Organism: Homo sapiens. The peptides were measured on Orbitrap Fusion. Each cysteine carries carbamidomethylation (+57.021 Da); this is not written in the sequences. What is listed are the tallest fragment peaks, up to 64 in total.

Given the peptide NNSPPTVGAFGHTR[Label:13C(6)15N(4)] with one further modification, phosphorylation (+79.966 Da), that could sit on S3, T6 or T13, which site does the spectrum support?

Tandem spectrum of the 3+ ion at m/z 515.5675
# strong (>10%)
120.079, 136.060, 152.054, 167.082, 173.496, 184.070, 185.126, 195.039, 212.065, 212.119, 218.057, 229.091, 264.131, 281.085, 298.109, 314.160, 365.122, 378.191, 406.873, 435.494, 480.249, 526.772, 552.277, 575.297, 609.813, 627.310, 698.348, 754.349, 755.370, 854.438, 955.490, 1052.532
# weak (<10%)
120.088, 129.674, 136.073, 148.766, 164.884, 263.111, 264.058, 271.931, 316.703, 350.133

site: S3 | peptide: NNS[Phospho]PPTVGAFGHTR[Label:13C(6)15N(4)]. y10++ at 526.772, y11++ at 575.297 and y10 at 1052.532: consistent with S3, not with T6. A modification at S3 accounts for y4 at 480.249, y11++ at 575.297 and y7 at 755.370, whereas one at T13 does not.

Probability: 99%
Peak labels: y1 (185.126), y3++ (212.119), y4 (480.249), y5 (627.310), y5++ (314.160), y6 (698.348), y7 (755.370), y7++ (378.191), y8 (854.438), y9 (955.490), y10 (1052.532), y10++ (526.772), y11++ (575.297), b2 (229.091), y12-H3PO4++ (609.813), b2-NH3 (212.065), b3-H3PO4 (298.109), immonium F (120.079)